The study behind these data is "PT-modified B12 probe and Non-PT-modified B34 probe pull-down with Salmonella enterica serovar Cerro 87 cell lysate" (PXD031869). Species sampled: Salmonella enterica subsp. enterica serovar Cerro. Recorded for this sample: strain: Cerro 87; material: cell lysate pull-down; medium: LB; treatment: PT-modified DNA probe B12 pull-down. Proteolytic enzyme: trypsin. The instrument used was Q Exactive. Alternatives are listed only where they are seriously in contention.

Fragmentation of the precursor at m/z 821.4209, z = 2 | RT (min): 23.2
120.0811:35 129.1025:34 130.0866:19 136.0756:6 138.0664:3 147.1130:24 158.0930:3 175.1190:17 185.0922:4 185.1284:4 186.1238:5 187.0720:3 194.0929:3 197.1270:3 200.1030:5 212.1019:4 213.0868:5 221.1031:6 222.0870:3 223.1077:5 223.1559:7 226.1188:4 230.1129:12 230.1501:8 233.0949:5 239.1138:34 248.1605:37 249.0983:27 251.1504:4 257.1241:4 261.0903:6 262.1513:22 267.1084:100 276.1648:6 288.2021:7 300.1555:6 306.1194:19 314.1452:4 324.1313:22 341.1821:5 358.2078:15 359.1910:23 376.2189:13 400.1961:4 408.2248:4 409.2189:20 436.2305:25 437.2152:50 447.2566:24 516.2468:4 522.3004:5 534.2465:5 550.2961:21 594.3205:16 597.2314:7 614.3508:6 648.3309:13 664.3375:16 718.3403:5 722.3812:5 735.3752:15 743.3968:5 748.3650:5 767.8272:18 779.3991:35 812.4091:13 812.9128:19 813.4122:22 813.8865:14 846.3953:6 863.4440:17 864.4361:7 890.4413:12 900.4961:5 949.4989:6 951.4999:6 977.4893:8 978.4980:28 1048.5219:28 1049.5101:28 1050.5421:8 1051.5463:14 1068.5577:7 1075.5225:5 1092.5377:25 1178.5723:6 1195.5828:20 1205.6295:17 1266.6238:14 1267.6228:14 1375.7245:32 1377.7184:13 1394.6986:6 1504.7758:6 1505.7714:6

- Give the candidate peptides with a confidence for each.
  HEGLLNAQGGAFAQTK
Certainty: very strong, 99%
Alternatives: none in contention

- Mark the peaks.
  120.0811 is imm. F, 129.1025 is y1-H2O+, 130.0866 is y1-NH3+, 147.1130 is y1+, 187.0720 is EG internal, 200.1030 is AQ internal, 212.1019 is QT-H2O internal, 230.1129 is QT internal, 230.1501 is y2-H2O+, 239.1138 is a2+, 248.1605 is y2+, 249.0983 is b2-H2O+, 257.1241 is AQG internal, 267.1084 is b2+, 300.1555 is EGL internal, 306.1194 is b3-H2O+, 314.1452 is NAQ internal, 324.1313 is b3+, 358.2078 is y3-H2O+, 359.1910 is y3-NH3+, 376.2189 is y3+, 409.2189 is a4+, 437.2152 is b4+, 447.2566 is y4+, 516.2468 is b11-NH3++, 522.3004 is a5+, 550.2961 is b5+, 594.3205 is y5+, 648.3309 is y6-NH3+, 664.3375 is b6+, 718.3403 is b7-NH3+, 722.3812 is y7+, 735.3752 is b7+, 748.3650 is b15++, 779.3991 is y8+, 812.4091 is prec-H2O++, 812.9128 is prec-NH3++, 813.4122 is prec-NH3++ 13C, 846.3953 is b8-NH3+, 863.4440 is b8+, 890.4413 is y9-NH3+, 977.4893 is b10+, 978.4980 is y10+, 1048.5219 is b11+, 1075.5225 is y11-NH3+, 1092.5377 is y11+, 1178.5723 is b12-NH3+, 1195.5828 is b12+, 1205.6295 is y12+, 1266.6238 is b13+, 1267.6228 is b13+ 13C, 1375.7245 is y14+, 1394.6986 is b14+, 1504.7758 is y15+, 1505.7714 is y15+ 13C

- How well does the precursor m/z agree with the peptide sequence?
  Calculated m/z: 821.4208; error: +0.1 ppm.

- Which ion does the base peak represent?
  For m/z 267.1084, the assignment is b2+: the first 2 residues (HE), charge 1+.